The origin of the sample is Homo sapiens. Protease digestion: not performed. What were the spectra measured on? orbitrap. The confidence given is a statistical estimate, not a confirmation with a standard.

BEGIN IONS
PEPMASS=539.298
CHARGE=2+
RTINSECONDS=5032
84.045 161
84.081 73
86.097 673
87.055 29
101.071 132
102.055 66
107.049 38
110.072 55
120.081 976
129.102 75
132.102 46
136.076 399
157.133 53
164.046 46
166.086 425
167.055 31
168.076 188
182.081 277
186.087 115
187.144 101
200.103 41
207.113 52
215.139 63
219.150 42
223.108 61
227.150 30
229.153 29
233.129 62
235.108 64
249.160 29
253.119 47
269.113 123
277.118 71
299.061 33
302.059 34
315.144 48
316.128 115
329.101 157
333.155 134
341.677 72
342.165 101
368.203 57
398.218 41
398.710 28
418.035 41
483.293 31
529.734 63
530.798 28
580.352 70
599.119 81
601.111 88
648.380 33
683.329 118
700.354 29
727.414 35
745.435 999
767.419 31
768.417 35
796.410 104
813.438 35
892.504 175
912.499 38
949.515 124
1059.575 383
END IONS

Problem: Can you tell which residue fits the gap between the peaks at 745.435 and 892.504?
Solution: The step is 147.069; phenylalanine (F) has residue mass 147.068 and matches it.

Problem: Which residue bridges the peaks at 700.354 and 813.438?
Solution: Subtraction gives 113.084, which matches the residue mass of leucine or isoleucine (L/I) (113.084).

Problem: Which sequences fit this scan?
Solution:
  QGFPNRIVF - 0.99

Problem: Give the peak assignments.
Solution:
- 745.435: y(6)
- 120.081: imm(F)
- 86.097: imm(L/I)
- 166.086: y(1)
- 168.076: b(2)-H2O
- 892.504: y(7)
- 84.045: imm(Q-NH3)
- 333.155: b(3)
- 101.071: a(1)
- 949.515: y(8)
- 683.329: b(6)-NH3
- 316.128: b(3)-NH3
- 186.087: b(2)
- 796.410: b(7)-NH3
- 342.165: b(6)-NH3^2
- 341.677: b(6)-H2O^2
- 580.352: internal-PNRIV
- 368.203: internal-PNR
- 315.144: b(3)-H2O
- 398.218: b(7)-H2O^2
- 912.499: b(8)
- 813.438: b(7)
- 648.380: y(5)
- 700.354: b(6)
- 87.055: imm(N)
- 398.710: b(7)-NH3^2

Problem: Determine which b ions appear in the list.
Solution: b2, b3, b6, b7 and b8.

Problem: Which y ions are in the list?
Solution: y1, y5, y6, y7 and y8.

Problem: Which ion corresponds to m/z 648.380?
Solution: The peak at m/z 648.380 is the ion y(5), which here means the last 5 residues (NRIVF), charge 1+.

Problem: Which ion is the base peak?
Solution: The ion observed at m/z 745.435 is y(6). It represents the last 6 residues (PNRIVF), charge 1+.